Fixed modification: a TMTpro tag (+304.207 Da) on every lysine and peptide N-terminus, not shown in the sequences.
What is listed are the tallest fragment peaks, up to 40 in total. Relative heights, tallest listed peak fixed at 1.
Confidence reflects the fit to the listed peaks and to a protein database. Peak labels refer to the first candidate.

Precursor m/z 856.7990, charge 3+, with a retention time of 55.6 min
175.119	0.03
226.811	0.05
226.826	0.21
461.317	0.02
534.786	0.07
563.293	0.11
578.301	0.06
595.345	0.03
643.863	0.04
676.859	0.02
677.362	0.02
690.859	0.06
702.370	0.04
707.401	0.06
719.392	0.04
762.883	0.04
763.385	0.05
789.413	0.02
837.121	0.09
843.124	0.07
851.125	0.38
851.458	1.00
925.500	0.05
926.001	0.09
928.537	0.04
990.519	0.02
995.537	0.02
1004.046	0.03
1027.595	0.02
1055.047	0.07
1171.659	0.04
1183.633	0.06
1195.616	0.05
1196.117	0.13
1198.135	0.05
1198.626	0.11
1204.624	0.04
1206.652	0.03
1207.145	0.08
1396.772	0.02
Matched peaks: 175.119 (y1+ +R), 563.293 (y4+ +PQY), 707.401 (y12++), 461.317 (b1+ +R), 534.786 (b6++), 578.301 (b7++ +S), 690.859 (b9++ +PQ), 762.883 (b11++ +GS), 925.500 (b14++ +VLL), 928.537 (y7-NH3+), 1027.595 (y8-NH3+), 1171.659 (y10-NH3+), 1396.772 (y12-NH3+), 702.370 (b3-NH3+), 789.413 (b4-NH3+), 851.125 (precursor-NH3+++), 763.385 (b11++ isotope), 851.458 (precursor-NH3+++ isotope), 926.001 (b14++ isotope)
Candidate: REESVYSPQGSVLLRPQYR (very high)
Calculated mass: 2567.3781 Da
Precursor mass error: -1.1 ppm
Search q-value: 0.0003
Protein match: Uncharacterized protein (Bd3701, Q6MH57)
Position in protein: 142-160
Taxon: Bdellovibrio bacteriovorus
Precursor neutral mass: 2567.375 Da

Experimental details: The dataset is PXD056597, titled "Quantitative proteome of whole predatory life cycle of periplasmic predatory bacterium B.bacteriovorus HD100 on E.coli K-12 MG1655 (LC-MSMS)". The sample under study is from Bdellovibrio bacteriovorus HD100. Recorded for this sample: strain: HD100 and K-12 MG1655; material: cell pellet; genotype: wild type; medium: Ca/HEPES buffer. Digestion enzyme: trypsin. Source instrument: Orbitrap Fusion Lumos.